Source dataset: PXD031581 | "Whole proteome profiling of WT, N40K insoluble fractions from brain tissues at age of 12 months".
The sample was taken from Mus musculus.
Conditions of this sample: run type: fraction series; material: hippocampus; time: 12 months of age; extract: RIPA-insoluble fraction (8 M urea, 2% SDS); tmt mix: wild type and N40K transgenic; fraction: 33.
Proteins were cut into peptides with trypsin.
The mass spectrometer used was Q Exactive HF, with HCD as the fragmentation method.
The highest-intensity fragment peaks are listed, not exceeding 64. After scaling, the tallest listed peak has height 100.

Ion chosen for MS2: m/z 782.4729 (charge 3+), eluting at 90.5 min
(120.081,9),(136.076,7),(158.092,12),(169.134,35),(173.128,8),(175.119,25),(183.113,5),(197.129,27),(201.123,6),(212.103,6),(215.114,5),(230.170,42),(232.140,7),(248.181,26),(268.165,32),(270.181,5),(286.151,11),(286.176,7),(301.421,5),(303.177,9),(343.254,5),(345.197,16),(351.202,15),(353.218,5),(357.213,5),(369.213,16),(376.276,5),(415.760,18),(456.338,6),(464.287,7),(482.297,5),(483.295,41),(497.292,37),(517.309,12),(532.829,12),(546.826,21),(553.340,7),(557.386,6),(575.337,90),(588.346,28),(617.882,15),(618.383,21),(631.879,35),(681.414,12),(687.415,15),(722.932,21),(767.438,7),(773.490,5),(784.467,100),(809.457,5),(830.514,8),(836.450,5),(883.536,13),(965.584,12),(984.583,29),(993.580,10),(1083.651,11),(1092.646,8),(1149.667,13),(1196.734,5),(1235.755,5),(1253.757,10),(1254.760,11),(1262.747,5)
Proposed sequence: [+229.1629]-DK[+229.1629]AGYVGLVTVPVATLAGR [confident, 99%]
Modifications: a TMT 6/10/11-plex tag on the N-terminus and a TMT 6/10/11-plex tag on K2
Chemical formula: C101[13C]8H183N25[15N]2O29
Theoretical neutral mass: 2344.3884 Da
Share of listed intensity explained: 82%
Backbone bonds with an ion: 16 of 18
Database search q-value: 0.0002
Protein: Ras/Rap GTPase-activating protein SynGAP (Syngap1, F6SEU4)
Taxon: Mus musculus
Stretches of unproven order: K2-A3, T15-L16
Peak assignments:
(120.081,9) "unassigned",(136.076,7) "imm(Y)",(158.092,12) "y1-NH3",(169.134,35) "internal-VP-CO",(173.128,8) "internal-VT-CO",(175.119,25) "y1",(183.113,5) "internal-VT-H2O",(197.129,27) "internal-VP",(201.123,6) "internal-VT",(212.103,6) "unassigned",(215.114,5) "y2-NH3",(230.170,42) "cleaved tag",(232.140,7) "y2",(248.181,26) "unassigned",(268.165,32) "internal-PVA",(270.181,5) "internal-VGL",(286.151,11) "y3-NH3",(286.176,7) "internal-ATL",(301.421,5) "unassigned",(303.177,9) "y3",(343.254,5) "unassigned",(345.197,16) "b1",(351.202,15) "unassigned",(353.218,5) "unassigned",(357.213,5) "internal-ATLA",(369.213,16) "internal-PVAT",(376.276,5) "unassigned",(415.760,18) "b4^2",(456.338,6) "unassigned",(464.287,7) "unassigned",(482.297,5) "internal-PVATL",(483.295,41) "unassigned",(497.292,37) "b5^2",(517.309,12) "y5",(532.829,12) "unassigned",(546.826,21) "b6^2",(553.340,7) "unassigned",(557.386,6) "unassigned",(575.337,90) "b7^2",(588.346,28) "y6",(617.882,15) "unassigned",(618.383,21) "y13-H2O^2",(631.879,35) "b8^2",(681.414,12) "b9^2",(687.415,15) "y7",(722.932,21) "b10-H2O^2",(767.438,7) "y8-NH3",(773.490,5) "b3",(784.467,100) "y8",(809.457,5) "unassigned",(830.514,8) "b4",(836.450,5) "unassigned",(883.536,13) "y9",(965.584,12) "a5",(984.583,29) "y10",(993.580,10) "b5",(1083.651,11) "y11",(1092.646,8) "b6",(1149.667,13) "b7",(1196.734,5) "y12",(1235.755,5) "y13-H2O",(1253.757,10) "y13",(1254.760,11) "y13+i",(1262.747,5) "b8"